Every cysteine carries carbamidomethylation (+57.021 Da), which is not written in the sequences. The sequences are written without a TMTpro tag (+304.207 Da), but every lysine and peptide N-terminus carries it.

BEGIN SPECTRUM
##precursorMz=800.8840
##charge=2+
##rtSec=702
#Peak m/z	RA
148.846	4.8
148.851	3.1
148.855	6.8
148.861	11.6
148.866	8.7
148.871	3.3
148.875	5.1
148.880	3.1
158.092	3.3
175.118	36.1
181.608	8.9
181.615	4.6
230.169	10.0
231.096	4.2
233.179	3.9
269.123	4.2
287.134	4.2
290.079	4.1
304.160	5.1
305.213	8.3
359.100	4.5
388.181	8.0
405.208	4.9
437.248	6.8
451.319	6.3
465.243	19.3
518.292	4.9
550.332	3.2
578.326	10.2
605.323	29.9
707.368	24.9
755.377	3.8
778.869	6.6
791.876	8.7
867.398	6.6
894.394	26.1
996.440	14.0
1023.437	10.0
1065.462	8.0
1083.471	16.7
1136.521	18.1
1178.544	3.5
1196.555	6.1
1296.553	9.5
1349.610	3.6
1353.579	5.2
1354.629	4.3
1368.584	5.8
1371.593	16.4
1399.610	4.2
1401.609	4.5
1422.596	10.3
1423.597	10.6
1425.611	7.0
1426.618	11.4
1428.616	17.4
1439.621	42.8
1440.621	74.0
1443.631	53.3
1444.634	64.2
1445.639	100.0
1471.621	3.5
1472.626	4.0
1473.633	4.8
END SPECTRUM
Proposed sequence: CLECESLTER
P(correct): 99%
PTMs: only the fixed ones
Formula: C58[13C]7H110N16[15N]2O24S2
Mass error: -1.4 ppm
Cleavages seen: 9 of 9
Protein match: Ubiquitin carboxyl-terminal hydrolase 1 (USP1, O94782)
Position in protein: 440-449
Taxon: Homo sapiens
Order not fixed by the main ion series: none
Assigned peaks: 175.118: y1, 605.323: y5, 894.394: y7, 707.368: b3, 465.243: b1, 1136.521: y9, 1083.471: b6, 996.440: b5, 578.326: b2, 1023.437: y8, 791.876: precursor-H2O^2+, 305.213: intact tag, 388.181: y3-NH3, 1065.462: b6-H2O, 437.248: a1, 867.398: b4, 1196.555: b7, 304.160: y2, 405.208: y3, 518.292: y4, 287.134: y2-NH3, 1178.544: b7-H2O, 158.092: y1-NH3, 550.332: a2

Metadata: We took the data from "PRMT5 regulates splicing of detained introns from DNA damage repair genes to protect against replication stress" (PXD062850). Source species: Homo sapiens. Recorded for this sample: material: Merkel cell carcinoma cells. Peptides were produced with trypsin as the protease. Spectra were acquired by HCD fragmentation; the instrument was Orbitrap Eclipse.